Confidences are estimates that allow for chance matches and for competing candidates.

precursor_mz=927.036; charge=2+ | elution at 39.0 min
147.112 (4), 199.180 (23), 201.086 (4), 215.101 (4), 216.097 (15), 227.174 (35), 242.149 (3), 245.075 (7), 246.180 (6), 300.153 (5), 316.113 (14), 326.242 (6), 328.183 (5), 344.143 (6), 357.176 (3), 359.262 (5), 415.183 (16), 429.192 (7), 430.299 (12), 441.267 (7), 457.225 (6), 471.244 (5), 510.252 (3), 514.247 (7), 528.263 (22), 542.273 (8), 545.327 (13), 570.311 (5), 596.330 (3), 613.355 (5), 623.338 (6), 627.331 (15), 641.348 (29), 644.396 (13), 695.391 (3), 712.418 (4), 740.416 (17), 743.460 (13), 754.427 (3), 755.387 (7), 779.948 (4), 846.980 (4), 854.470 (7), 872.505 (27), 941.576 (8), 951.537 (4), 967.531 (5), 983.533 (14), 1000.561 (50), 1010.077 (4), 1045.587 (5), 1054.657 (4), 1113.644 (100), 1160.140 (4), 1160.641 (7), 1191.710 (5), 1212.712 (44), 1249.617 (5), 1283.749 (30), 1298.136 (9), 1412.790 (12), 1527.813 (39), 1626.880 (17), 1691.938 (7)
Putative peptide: LLVDEAVLQEVVDALVK
Confidence in the match: confident, 99%
Molecular formula: C84H145N19O27
Intensity explained: 77%
Backbone bonds with an ion: 15 of 16
Explained peaks: 147.112 = y1+ | 199.180 = a2+ | 201.086 = internal EA | 215.101 = internal VD | 227.174 = b2+ | 242.149 = internal LQ | 245.075 = internal DE | 246.180 = y2+ | 300.153 = internal EAV | 316.113 = internal DEA | 326.242 = b3+ | 328.183 = internal LVD | 344.143 = internal VDE | 357.176 = internal QEV | 359.262 = y3+ | 415.183 = internal VDEA | 430.299 = y4+ | 441.267 = b4+ | 457.225 = internal LVDE | 545.327 = y5+ | 570.311 = b5+ | 613.355 = a6+ | 623.338 = b6-H2O+ | 641.348 = b6+ | 644.396 = y6+ | 712.418 = a7+ | 740.416 = b7+ | 743.460 = y7+ | 872.505 = y8+ | 983.533 = y9-NH3+ | 1000.561 = y9+ | 1113.644 = y10+ | 1212.712 = y11+ | 1283.749 = y12+ | 1412.790 = y13+ | 1527.813 = y14+ | 1626.880 = y15+

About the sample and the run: The biological source of the sample is Arabidopsis thaliana. Protein digestion was performed with trypsin.